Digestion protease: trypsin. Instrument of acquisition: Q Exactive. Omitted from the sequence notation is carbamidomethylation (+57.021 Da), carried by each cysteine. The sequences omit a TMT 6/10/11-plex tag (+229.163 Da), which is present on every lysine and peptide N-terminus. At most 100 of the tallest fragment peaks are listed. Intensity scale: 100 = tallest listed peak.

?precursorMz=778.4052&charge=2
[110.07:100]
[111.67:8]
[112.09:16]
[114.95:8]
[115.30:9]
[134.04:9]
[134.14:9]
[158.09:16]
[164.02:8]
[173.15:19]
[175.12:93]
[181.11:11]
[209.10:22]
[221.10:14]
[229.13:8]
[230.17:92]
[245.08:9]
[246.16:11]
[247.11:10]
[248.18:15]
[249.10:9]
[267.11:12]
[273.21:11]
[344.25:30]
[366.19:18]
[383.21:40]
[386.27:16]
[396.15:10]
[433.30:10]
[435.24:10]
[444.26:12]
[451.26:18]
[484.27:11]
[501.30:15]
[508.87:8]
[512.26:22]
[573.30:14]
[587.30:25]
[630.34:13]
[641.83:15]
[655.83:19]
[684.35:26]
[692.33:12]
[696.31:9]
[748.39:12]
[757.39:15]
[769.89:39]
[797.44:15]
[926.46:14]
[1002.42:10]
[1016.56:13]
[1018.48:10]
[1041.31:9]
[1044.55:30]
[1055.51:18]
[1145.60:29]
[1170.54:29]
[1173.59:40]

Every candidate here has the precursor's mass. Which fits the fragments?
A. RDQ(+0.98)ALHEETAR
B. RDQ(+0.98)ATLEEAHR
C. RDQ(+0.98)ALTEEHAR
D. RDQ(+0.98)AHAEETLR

Candidate C. Matches among the b and y ions: 9 for A, 12 for B, 14 for C and 7 for D.

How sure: 0.99
Assigned peaks: {"110.07": "imm. H", "175.12": "y(1)", "230.17": "cleaved tag", "383.21": "y(3)", "1173.59": "b(8)", "769.89": "prec-NH3++", "1044.55": "b(7)", "1170.54": "y(10)", "1145.60": "a(8)", "684.35": "b(4)-NH3", "587.30": "b(8)++", "512.26": "y(4)", "209.10": "internal-HA", "655.83": "b(9)++", "1055.51": "y(9)", "366.19": "y(3)-NH3", "112.09": "imm. R-NH3", "386.27": "b(1)", "158.09": "y(1)-NH3", "501.30": "b(2)", "797.44": "b(5)-NH3", "926.46": "y(8)", "1016.56": "a(7)", "630.34": "b(3)", "267.11": "internal-EH", "484.27": "b(2)-NH3", "246.16": "y(2)", "181.11": "internal-HA-CO", "396.15": "internal-EEH", "249.10": "internal-EH-H2O", "245.08": "internal-DQ(+0.98)", "229.13": "y(2)-NH3"}